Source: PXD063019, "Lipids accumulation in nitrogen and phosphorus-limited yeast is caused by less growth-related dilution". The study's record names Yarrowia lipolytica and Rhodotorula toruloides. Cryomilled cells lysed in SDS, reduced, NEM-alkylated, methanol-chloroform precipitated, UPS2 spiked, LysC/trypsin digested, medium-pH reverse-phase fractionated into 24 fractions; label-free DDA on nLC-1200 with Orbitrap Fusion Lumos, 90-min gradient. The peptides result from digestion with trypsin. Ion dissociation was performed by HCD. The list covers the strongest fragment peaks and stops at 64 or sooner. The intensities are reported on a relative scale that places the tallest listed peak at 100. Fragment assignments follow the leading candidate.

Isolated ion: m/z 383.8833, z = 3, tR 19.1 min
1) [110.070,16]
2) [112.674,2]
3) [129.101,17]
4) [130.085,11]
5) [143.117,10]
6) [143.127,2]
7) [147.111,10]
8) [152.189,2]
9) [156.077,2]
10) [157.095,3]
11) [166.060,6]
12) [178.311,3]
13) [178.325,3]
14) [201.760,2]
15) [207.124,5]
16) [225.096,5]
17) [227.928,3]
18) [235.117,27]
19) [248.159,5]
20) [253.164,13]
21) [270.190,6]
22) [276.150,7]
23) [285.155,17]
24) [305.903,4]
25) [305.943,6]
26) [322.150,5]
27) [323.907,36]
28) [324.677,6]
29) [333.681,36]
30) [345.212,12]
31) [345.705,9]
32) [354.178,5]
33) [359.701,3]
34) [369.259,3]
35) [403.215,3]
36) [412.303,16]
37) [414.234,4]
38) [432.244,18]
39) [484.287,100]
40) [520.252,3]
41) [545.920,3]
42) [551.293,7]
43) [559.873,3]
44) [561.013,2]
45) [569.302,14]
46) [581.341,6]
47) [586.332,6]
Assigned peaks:
m/z 110.070: imm(H)
m/z 129.101: y1-H2O
m/z 130.085: y1-NH3
m/z 147.111: y1
m/z 207.124: int PH-CO
m/z 225.096: int HS
m/z 235.117: int PH
m/z 248.159: y2
m/z 253.164: b2-NH3
m/z 270.190: b2
m/z 276.150: y5-H2O^2
m/z 285.155: y5^2
m/z 322.150: int PHS
m/z 324.677: y6-H2O^2
m/z 333.681: y6^2
m/z 345.212: y3
m/z 359.701: b6^2
m/z 369.259: b3
m/z 403.215: b7^2
m/z 414.234: y4-H2O
m/z 432.244: y4
m/z 484.287: b4
m/z 520.252: int PHSPT
m/z 551.293: y5-H2O
m/z 569.302: y5
m/z 581.341: b5
Sequence: IRVDPHSPTK - 99%
Modifications: none
Elemental formula: C50H84N16O15
Theoretical neutral mass: 1148.6302 Da
Error: -1.9 ppm
Share of listed intensity explained: 74%
Backbone bonds with an ion: 8 of 9
Protein: BY PROTMAP: gi|472586600|gb|EMS24119.1| endothelin-converting enzyme, metalloendopeptidase [Rhodosporidium toruloides NP11] gi|647398005|emb|CDR41541.1| RHTO0S06e02828g1_1 [Rhodosporidium toruloides] (FGENESH: predicted gene_3.298, A0A0K3CFK0)
Measured neutral mass: 1148.628 Da